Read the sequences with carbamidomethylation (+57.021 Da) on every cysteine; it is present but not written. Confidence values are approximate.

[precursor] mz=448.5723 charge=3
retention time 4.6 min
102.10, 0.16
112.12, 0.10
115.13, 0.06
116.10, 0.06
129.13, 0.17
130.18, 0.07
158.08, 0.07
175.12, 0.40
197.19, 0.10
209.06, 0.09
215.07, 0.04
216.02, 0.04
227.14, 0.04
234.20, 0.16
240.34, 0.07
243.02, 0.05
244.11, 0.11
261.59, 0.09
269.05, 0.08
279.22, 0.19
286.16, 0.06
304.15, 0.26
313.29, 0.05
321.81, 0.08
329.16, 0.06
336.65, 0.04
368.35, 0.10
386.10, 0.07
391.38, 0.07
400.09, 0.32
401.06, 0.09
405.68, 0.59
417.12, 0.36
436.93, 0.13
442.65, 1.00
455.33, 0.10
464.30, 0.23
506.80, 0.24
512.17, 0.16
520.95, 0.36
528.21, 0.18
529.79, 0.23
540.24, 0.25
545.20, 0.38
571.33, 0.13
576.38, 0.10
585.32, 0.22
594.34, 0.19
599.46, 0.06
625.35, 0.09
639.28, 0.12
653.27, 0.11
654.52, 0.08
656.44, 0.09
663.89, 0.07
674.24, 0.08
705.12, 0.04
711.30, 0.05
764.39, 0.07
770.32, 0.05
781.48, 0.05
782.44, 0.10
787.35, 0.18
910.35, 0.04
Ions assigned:
m/z 102.10: a1+
m/z 158.08: y1-NH3+
m/z 175.12: y1+
m/z 209.06: y3++
m/z 269.05: b2-NH3+
m/z 279.22: b4++
m/z 304.15: y2+
m/z 400.09: b6++
m/z 405.68: y9+++
m/z 417.12: y3+
m/z 442.65: p-H2O+++
m/z 455.33: b7-H2O++
m/z 464.30: b7++
m/z 520.95: b8++
m/z 528.21: y4-NH3+
m/z 529.79: y8++
m/z 540.24: b4-NH3+
m/z 545.20: y4+
m/z 576.38: b9-H2O++
m/z 585.32: b9++
m/z 674.24: y5+
m/z 770.32: y6-NH3+
m/z 787.35: y6+
m/z 910.35: b7-NH3+
Candidates:
- ERDRLEQLER	99%
Modified residues: none
Error: -0.2 ppm
Bond coverage: 8 of 9
Measured neutral mass: 1342.695 Da
Stretches of unproven order: D3-R4

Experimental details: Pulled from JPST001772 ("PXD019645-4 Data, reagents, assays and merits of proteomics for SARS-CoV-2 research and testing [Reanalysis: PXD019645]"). The sample was digested using trypsin. Data were collected on Orbitrap Fusion Lumos. Fragment m/z values are accurate only to about 0.5.